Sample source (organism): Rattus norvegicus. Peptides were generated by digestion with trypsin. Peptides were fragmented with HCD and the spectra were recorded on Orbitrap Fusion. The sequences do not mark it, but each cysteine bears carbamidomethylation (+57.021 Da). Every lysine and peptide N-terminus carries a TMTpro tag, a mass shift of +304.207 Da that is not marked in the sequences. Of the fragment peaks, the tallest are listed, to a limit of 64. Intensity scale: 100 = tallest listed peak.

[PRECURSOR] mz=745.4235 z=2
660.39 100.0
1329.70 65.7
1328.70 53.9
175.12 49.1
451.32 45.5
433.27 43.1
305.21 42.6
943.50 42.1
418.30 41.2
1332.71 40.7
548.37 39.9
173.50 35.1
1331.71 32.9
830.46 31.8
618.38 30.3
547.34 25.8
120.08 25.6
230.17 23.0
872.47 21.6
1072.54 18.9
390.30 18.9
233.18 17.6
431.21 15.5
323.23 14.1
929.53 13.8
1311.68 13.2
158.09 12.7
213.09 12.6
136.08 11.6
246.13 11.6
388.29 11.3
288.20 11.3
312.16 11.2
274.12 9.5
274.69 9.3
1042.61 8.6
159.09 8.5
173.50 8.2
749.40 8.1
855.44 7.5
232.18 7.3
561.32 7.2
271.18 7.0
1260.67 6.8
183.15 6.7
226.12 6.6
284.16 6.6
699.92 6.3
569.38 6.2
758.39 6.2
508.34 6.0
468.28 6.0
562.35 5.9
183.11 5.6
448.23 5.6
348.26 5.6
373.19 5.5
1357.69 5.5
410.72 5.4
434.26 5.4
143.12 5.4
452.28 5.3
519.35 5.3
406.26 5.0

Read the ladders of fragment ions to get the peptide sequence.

The uncharged mass of the precursor at m/z 745.4235 (2+) is 1488.832 Da.

y ladder as read from the C-terminus, with water plus a proton (19.018) as the base:
y1 175.12: +156.10 = R
y2 288.20: +113.08 = L/I
y3 448.23: +160.03 = C(+57.02)
y4 561.32: +113.09 = L/I
y5 660.39: +99.07 = V
y7 872.47: +212.08 = perhaps D + P (order unknown)
y8 943.50: +71.03 = A
y9 1072.54: +129.04 = E
MH+ minus the last y ion: 417.30 = L/I with the terminal +304.21

b-ion series, N-terminus onward, starting at 1.007 (a proton):
b1 418.30: +417.29 = L/I with the terminal +304.21
b2 547.34: +129.04 = E
b3 618.38: +71.04 = A
b5 830.46: +212.08 = perhaps D + P (order unknown)
b6 929.53: +99.07 = V
b7 1042.61: +113.08 = L/I
MH+ minus water minus the last b ion: 429.22 = a gap, left open

The steps fix LEA{212.08}VLCLR, where a mass stands for residues that they leave open. Mass does not tell L from I, so L stands for either.

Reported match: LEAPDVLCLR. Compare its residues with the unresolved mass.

212.08: PD, 212.080 by calculation
Whole peptide: calculated 1488.829 Da, measured 1488.832.

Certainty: 0.99
Peak assignments:
158.09	y1-NH3
175.12	y1
213.09	int PD
246.13	int LC-CO
271.18	y2-NH3
274.12	int LC
288.20	y2
305.21	tag ion
312.16	int PDV
373.19	int VLC
390.30	a1
418.30	b1
431.21	y3-NH3
448.23	y3
519.35	a2
547.34	b2
561.32	y4
618.38	b3
660.39	y5
758.39	y6-NH3
830.46	b5
855.44	y7-NH3
872.47	y7
929.53	b6
943.50	y8
1042.61	b7
1072.54	y9